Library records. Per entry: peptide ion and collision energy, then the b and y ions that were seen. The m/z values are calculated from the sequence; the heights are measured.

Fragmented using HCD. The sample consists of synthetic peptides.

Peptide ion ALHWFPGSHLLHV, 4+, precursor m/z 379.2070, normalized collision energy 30
	(430.24,100) = y(8)++
	(322.19,67) = b(3)
	(255.15,66) = y(2)
	(381.72,28) = y(7)++
	(859.48,26) = y(8)
	(762.43,25) = y(7)
	(309.69,24) = y(5)++
	(368.23,23) = y(3)
	(443.90,23) = y(11)+++
	(508.27,22) = b(4)
	(118.09,17) = y(1)
	(287.16,17) = y(8)+++
	(481.31,15) = y(4)
	(618.37,13) = y(5)
	(353.21,12) = y(6)++
	(503.78,9) = y(9)++
	(655.34,8) = b(5)
	(705.40,7) = y(6)
	(185.13,4) = b(2)
	(405.21,4) = b(7)++

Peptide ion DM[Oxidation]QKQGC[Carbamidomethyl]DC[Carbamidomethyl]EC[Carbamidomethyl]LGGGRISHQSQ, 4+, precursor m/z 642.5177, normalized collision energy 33
	(147.08,100) = y(1)
	(513.76,77) = y(10)++
	(650.31,72) = y(12)++
	(263.07,68) = b(2)
	(234.11,67) = y(2)
	(570.30,48) = y(11)++
	(714.84,34) = y(13)++
	(1026.51,26) = y(10)
	(794.85,25) = y(14)++
	(391.13,21) = b(3)
	(362.17,21) = y(3)
	(852.36,17) = y(15)++
	(490.18,15) = b(8)++
	(499.23,14) = y(4)
	(726.31,13) = y(19)+++
	(586.26,11) = y(5)
	(704.30,11) = b(6)
	(485.25,10) = y(9)++
	(647.28,10) = b(5)
	(979.36,8) = b(8)
	(352.66,7) = b(6)++
	(1139.59,7) = y(11)
	(519.22,6) = b(4)
	(432.67,6) = b(7)++
	(769.00,6) = y(20)+++
	(969.49,5) = y(9)
	(960.89,5) = y(17)++
	(932.38,5) = y(16)++
	(621.92,4) = y(16)+++
	(912.46,4) = y(8)
	(433.88,4) = y(12)+++
	(864.33,3) = b(7)
	(456.74,3) = y(8)++
	(530.24,2) = y(14)+++

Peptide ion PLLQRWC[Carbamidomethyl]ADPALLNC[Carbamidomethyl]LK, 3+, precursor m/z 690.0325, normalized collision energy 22
	(570.78,100) = b(9)++
	(929.48,56) = y(15)++
	(928.53,53) = y(8)
	(464.77,33) = y(8)++
	(654.83,17) = b(11)++
	(1140.56,16) = b(9)
	(872.93,15) = y(14)++
	(711.37,15) = b(12)++
	(961.49,13) = b(16)++
	(211.14,13) = b(2)
	(647.35,12) = y(5)
	(760.44,12) = y(6)
	(986.02,11) = y(16)++
	(513.27,9) = b(8)++
	(477.75,7) = b(7)++
	(534.27,5) = y(4)
	(831.48,5) = y(7)
	(1043.56,5) = y(9)
	(324.23,3) = b(3)
	(619.31,3) = b(10)++
	(522.28,3) = y(9)++
	(1025.53,2) = b(8)
	(767.91,2) = b(13)++
	(147.11,2) = y(1)

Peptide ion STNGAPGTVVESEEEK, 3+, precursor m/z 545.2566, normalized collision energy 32
	(750.32,100) = y(6)
	(849.38,81) = y(7)
	(189.09,63) = b(2)
	(621.27,56) = y(5)
	(276.16,27) = y(2)
	(147.11,14) = y(1)
	(405.20,14) = y(3)
	(534.24,12) = y(4)
	(948.45,6) = y(8)
	(360.15,5) = b(4)
	(425.20,4) = y(7)++
	(602.29,4) = y(11)++

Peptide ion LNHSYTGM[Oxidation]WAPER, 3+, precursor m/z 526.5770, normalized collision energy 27
	(401.21,100) = y(3)
	(658.33,61) = y(5)
	(472.25,46) = y(4)
	(920.39,31) = b(8)
	(773.36,18) = b(7)
	(175.12,10) = y(1)
	(553.74,10) = b(9)++
	(201.11,10) = y(3)++
	(460.70,8) = b(8)++
	(403.19,5) = y(6)++
	(329.67,5) = y(5)++
	(589.26,4) = b(10)++
	(387.18,4) = b(7)++
	(365.19,4) = b(3)
	(716.34,3) = b(6)
	(1106.47,3) = b(9)
	(236.63,3) = y(4)++
	(615.29,3) = b(5)
	(862.39,3) = y(7)
	(304.16,2) = y(2)
	(1177.51,2) = b(10)
	(805.37,2) = y(6)
	(228.13,2) = b(2)
	(431.70,1) = y(7)++